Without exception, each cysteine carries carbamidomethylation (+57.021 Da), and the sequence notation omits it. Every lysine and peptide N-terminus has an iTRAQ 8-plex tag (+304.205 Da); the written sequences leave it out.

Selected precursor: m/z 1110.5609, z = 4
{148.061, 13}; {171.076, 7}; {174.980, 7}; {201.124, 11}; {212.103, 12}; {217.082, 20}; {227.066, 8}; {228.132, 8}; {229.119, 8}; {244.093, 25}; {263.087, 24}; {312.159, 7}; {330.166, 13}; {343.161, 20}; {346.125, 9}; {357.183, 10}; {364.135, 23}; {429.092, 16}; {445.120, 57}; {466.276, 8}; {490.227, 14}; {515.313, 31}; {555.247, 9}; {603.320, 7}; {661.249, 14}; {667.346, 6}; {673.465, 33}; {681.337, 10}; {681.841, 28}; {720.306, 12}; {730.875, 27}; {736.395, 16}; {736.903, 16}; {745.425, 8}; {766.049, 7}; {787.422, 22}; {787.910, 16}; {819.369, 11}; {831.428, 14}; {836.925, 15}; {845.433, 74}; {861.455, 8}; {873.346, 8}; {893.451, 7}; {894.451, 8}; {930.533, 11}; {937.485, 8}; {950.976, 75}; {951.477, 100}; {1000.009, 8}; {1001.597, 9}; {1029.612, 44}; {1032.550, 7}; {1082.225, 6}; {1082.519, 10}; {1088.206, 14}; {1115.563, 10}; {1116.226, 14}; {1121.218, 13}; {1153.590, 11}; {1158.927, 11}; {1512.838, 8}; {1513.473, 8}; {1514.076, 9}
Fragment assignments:
y(1) 148.06
y(2) 263.09
int(TEV-H2O) 312.16
int(TEV) 330.17
int(VQD) 343.16
y(3)-H2O 346.13
y(3) 364.14
int(FVQD) 490.23
b(6)++ 515.31
int(PSEEW[+31.9898]) 661.25
b(3) 673.47
y(6) 720.31
b(10)++ 736.40
b(10)++ 13C 736.90
y(7) 819.37
b(11)-NH3++ 836.93
b(11)++ 845.43
b(5) 930.53
b(13)++ 950.98
b(13)++ 13C 951.48
b(6) 1029.61
Assignment: RVLPCVPSEEW[+31.9898]PNPPTLQEAGLSHTEVLFVQDLTDE (confidence 40%)

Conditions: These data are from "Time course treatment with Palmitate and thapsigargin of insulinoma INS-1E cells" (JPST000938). Source organism: Rattus rattus. Sample conditions: material: INS-1E insulinoma cells; strain: INS-1E. Proteolytic enzyme: trypsin. The fragmentation method was HCD, and the measurements were made on LTQ Orbitrap Velos.